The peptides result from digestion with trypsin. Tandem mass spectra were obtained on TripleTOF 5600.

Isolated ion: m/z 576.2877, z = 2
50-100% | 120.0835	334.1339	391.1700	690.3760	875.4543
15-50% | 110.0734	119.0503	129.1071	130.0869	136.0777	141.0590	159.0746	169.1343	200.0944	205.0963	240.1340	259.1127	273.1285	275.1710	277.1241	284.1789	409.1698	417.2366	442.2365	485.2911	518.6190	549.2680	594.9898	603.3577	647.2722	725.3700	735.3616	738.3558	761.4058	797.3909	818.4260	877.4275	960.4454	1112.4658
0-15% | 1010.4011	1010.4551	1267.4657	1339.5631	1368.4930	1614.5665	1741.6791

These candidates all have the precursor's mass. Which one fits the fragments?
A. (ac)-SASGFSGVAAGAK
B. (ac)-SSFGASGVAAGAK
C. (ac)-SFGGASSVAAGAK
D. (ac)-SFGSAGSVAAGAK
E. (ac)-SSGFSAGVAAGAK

Candidate C.

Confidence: secure
Peak annotations: 120.0835 imm(F), 130.0869 y(1)-NH3, 159.0746 internal AS, 205.0963 internal FG, 259.1127 b(2)-H2O, 275.1710 y(3), 334.1339 b(3), 603.3577 y(7), 690.3760 y(8), 761.4058 y(9), 818.4260 y(10), 875.4543 y(11)